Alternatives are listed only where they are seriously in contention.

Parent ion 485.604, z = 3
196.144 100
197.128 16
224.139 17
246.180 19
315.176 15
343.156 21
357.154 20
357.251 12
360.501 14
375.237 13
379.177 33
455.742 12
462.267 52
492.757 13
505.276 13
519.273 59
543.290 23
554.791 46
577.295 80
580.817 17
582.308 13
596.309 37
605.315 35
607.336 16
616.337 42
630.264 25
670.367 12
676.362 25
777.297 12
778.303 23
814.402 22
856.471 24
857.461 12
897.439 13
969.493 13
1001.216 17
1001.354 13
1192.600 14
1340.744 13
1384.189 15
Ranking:
1. GIDIGLAWNPATVK - 0.60
Measured neutral mass: 1453.790 Da
Fragment assignments: 246.18 y2, 1192.60 b12-NH3
Probable co-eluting peptide: FSHGGSGM(ox)VDSISR/3 at m/z 484.89, with 375.24 y3, 462.27 y4, 577.30 y5, 630.26 b7, 676.36 y6, 777.30 b8

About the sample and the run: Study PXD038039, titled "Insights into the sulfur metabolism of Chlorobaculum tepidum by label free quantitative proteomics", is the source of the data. Organism: Chlorobaculum tepidum TLS. Sample details: material: whole cell lysate; time: 20 hours post incubation. Digestion of the proteins employed trypsin. The fragmentation method was HCD.